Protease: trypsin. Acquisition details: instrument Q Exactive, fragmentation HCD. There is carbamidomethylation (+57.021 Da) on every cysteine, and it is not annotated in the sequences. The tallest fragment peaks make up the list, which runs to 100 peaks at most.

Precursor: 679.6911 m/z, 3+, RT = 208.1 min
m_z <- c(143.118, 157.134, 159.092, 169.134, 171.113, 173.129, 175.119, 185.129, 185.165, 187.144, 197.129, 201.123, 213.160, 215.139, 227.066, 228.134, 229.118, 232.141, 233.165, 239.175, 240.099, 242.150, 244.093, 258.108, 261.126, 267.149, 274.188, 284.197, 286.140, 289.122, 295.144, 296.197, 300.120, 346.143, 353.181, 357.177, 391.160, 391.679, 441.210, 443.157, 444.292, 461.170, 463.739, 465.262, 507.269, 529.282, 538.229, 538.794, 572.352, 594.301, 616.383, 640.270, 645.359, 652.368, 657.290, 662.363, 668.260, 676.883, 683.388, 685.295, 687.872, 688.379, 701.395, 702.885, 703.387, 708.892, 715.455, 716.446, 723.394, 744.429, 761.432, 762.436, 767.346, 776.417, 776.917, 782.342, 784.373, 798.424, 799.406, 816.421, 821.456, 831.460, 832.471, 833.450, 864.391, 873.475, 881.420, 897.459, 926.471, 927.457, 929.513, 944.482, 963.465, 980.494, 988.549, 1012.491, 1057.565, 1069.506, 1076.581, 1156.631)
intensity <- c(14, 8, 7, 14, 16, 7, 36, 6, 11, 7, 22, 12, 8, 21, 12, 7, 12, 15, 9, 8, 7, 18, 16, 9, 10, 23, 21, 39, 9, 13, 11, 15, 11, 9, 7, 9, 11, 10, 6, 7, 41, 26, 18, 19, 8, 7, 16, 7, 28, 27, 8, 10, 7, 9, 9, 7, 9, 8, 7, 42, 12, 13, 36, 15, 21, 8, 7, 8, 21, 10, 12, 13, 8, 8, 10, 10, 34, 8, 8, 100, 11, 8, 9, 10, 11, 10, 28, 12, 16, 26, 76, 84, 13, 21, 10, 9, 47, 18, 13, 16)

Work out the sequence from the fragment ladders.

A precursor at m/z 679.6911 with charge 3+ means a neutral mass of 2036.051 Da.

y ladder, starting at 19.018 for water plus a proton, read from the C-terminus:
y1 175.119: +156.101 = R
y2 274.188: +99.069 = V
y4 444.292: +170.104 = maybe A + V, or G + L/I; order not shown
y5 572.352: +128.060 = Q
y6 701.395: +129.043 = E
y7 816.421: +115.026 = D
y8 944.482: +128.061 = Q
y9 1057.565: +113.083 = L/I
y10 1156.631: +99.066 = V
Gap between the last y ion and the whole peptide (MH+): 880.43 = a gap of unknown composition

Series: b; read from: N-terminus; start: a proton (1.007):
b2 295.144: +294.137 = a gap consistent with F + F
b4 538.229: +243.085 = maybe D + Q, or E + N, or G + W; order not shown
b5 685.295: +147.066 = F
b7 881.420: +196.125 = maybe P + V; order not shown
b8 980.494: +99.074 = V

Reading, N- to C-terminus: [gap 294.137][gap 243.085]F[gap 196.125]VLQDEQ[gap 170.104]VR (unresolved stretches are given as masses). Read L as L or I.

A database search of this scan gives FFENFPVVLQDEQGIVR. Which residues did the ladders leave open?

Gap 294.137 -> FF (294.137)
Gap 243.085 -> EN (243.086)
Gap 196.125 -> PV (196.121)
Gap 170.104 -> GI (170.106)
Whole peptide: calculated 2036.037 Da, measured 2036.051.

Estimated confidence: 99%
Peak identities: internal GI-CO 143.118, internal PV-CO 169.134, internal GI 171.113, y1 175.119, internal VL-CO 185.165, internal PV 197.129, internal VL 213.160, internal EQ-H2O 240.099, internal LQ 242.150, internal EN 244.093, internal EQ 258.108, a2 267.149, y2 274.188, b2 295.144, internal PVV 296.197, internal LQD 357.177, internal FEN 391.160, y4 444.292, y8-H2O++ 463.739, y9++ 529.282, b4 538.229, y5 572.352, internal PVVLQD 652.368, y12++ 676.883, y6-H2O 683.388, b5 685.295, y6 701.395, y7 816.421, b7-NH3 864.391, b7 881.420, y8-H2O 926.471, y8-NH3 927.457, y8 944.482, b8-NH3 963.465, b8 980.494, y9 1057.565, y10 1156.631